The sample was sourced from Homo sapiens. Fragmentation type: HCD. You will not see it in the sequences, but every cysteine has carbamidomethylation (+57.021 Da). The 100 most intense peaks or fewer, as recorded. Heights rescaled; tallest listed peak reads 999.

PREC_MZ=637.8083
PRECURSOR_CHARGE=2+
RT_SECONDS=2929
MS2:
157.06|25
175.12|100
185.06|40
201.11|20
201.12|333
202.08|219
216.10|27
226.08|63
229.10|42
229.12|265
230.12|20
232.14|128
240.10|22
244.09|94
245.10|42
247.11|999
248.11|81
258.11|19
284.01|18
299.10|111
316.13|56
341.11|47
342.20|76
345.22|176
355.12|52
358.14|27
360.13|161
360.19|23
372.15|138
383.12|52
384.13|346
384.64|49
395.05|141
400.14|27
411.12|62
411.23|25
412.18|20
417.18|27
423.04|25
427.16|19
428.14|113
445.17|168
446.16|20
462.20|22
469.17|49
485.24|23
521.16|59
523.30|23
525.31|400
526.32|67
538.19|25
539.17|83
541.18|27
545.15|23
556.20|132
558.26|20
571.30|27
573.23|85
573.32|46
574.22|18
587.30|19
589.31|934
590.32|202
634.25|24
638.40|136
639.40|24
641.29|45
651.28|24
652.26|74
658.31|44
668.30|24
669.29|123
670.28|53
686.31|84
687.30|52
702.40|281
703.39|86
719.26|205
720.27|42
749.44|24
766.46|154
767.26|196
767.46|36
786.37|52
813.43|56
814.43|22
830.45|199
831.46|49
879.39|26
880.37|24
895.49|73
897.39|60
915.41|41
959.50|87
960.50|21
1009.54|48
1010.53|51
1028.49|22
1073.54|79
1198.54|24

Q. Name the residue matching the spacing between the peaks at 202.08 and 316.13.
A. For a gap of 114.05, the match is asparagine (N), with residue mass 114.04.

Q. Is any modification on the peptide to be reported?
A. Yes, oxidation on M8.

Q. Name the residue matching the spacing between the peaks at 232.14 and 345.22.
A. That is a gap of 113.08, so it matches leucine or isoleucine (L/I) (residue mass 113.08).

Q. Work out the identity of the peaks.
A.
* 175.12 = y1
* 185.06 = b2-NH3
* 202.08 = b2
* 232.14 = y2
* 299.10 = b3-NH3
* 316.13 = b3
* 345.22 = y3
* 358.14 = int(NNE)
* 372.15 = int(NEQ)
* 427.16 = b4-H2O
* 428.14 = b4-NH3
* 445.17 = b4
* 485.24 = int(NEQL)
* 525.31 = y5-CH4SO
* 526.32 = y5-CH4SO+i
* 556.20 = b5-NH3
* 573.23 = b5
* 589.31 = y5
* 590.32 = y5+i
* 638.40 = y6-CH4SO
* 639.40 = y6-CH4SO+i
* 658.31 = a6
* 668.30 = b6-H2O
* 669.29 = b6-NH3
* 686.31 = b6
* 687.30 = b6+i
* 702.40 = y6
* 766.46 = y7-CH4SO
* 767.46 = y7-CH4SO+i
* 813.43 = y7-NH3
* 814.43 = y7-NH3+i
* 830.45 = y7
* 831.46 = y7+i
* 959.50 = y8
* 960.50 = y8+i
* 1009.54 = y9-CH4SO
* 1073.54 = y9

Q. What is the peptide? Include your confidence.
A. SNNEQLPM(+15.99)LGR
Confidence: 99%